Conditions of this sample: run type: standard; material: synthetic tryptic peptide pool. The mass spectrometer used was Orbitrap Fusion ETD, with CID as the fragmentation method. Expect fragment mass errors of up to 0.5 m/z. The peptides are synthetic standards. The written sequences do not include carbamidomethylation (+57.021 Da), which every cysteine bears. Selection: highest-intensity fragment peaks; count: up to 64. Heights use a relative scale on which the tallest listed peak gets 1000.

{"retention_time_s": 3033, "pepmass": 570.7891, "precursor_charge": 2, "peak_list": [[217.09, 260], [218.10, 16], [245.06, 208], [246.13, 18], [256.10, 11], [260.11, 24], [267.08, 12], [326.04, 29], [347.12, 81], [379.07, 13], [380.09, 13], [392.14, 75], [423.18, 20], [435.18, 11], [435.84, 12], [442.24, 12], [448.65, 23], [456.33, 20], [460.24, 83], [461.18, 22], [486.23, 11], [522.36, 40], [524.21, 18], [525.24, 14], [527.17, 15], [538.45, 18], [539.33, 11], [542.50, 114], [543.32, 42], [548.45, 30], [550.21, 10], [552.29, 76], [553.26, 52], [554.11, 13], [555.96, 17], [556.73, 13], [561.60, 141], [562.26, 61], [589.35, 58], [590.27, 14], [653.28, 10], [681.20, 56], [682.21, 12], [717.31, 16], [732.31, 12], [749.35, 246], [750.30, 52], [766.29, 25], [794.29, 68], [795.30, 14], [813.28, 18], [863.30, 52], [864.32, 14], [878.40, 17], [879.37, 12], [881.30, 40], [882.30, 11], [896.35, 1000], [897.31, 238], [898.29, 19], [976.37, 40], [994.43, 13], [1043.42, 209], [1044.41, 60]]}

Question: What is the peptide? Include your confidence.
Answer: PFFCELSIK [99%]

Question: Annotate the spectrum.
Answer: a2 (217.09) | b2 (245.06) | y2 (260.11) | y3 (347.12) | b3 (392.14) | y7^2 (448.65) | y4 (460.24) | y4+i (461.18) | y8^2 (522.36) | b4 (552.29) | prec-H2O^2 (561.60) | y5 (589.35) | y5+i (590.27) | b5 (681.20) | b5+i (682.21) | y6 (749.35) | y6+i (750.30) | a6 (766.29) | b6 (794.29) | b6+i (795.30) | b7-H2O (863.30) | b7-H2O+i (864.32) | b7 (881.30) | b7+i (882.30) | y7 (896.35) | y7+i (897.31) | b8-H2O (976.37) | y8 (1043.42) | y8+i (1044.41)

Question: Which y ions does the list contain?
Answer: y2, y3, y4, y5, y6, y7 and y8.